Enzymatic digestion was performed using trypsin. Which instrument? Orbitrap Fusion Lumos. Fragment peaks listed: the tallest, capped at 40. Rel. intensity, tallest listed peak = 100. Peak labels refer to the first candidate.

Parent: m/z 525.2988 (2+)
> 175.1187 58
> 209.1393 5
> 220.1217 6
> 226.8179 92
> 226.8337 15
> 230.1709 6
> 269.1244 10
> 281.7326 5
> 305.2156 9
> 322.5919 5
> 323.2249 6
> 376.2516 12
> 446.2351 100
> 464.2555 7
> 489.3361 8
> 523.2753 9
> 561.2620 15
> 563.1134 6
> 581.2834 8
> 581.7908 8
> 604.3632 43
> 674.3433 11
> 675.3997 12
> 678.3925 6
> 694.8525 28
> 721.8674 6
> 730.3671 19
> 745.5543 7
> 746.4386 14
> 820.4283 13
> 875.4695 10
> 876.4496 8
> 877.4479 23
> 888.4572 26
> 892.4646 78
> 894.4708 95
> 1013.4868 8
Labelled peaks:
m/z 175.12: y1 +R
m/z 446.24: y4 +AAE
m/z 561.26: y5 +D
m/z 674.34: y6 +I
m/z 376.25: b1 +(tmtpro)-A
m/z 489.34: b2 +I
m/z 604.36: b3 +D
m/z 675.40: b4 +A
m/z 746.44: b5 +A
m/z 305.22: cleaved tag
Shortlist: {"(tmtpro)-AIDAAER": "99%"}
Mods: a TMTpro tag on the N-terminus
Mass error: -0.7 ppm
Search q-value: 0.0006
Measured neutral mass: 1048.583 Da